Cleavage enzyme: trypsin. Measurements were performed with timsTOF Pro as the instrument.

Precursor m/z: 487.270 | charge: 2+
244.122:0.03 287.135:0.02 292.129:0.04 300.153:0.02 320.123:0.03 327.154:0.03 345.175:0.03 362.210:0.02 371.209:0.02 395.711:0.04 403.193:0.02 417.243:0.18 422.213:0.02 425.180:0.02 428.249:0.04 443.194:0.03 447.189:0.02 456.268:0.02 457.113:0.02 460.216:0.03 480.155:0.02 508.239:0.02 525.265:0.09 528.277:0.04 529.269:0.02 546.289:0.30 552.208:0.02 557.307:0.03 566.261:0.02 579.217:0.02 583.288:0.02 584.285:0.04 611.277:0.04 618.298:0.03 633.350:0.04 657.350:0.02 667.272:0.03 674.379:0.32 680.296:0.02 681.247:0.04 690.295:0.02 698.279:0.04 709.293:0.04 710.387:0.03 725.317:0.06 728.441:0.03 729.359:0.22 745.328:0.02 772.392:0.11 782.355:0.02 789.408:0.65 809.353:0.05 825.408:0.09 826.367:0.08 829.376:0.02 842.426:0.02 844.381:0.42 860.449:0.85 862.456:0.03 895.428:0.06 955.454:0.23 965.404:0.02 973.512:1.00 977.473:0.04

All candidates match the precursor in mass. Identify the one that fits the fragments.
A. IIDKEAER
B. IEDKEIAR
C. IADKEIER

The peptide is IADKEIER (C). Matches among the b and y ions: 1 for A, 1 for B and 7 for C.

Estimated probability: 99%
Marked peaks: 417.243 is y3, 546.289 is y4, 674.379 is y5, 789.408 is y6, 860.449 is y7, 300.153 is b3, 428.249 is b4, 287.135 is y2-NH3, 528.277 is y4-H2O, 529.269 is y4-NH3, 657.350 is y5-NH3, 772.392 is y6-NH3, 842.426 is y7-H2O, 422.213 is y7-NH3(2+)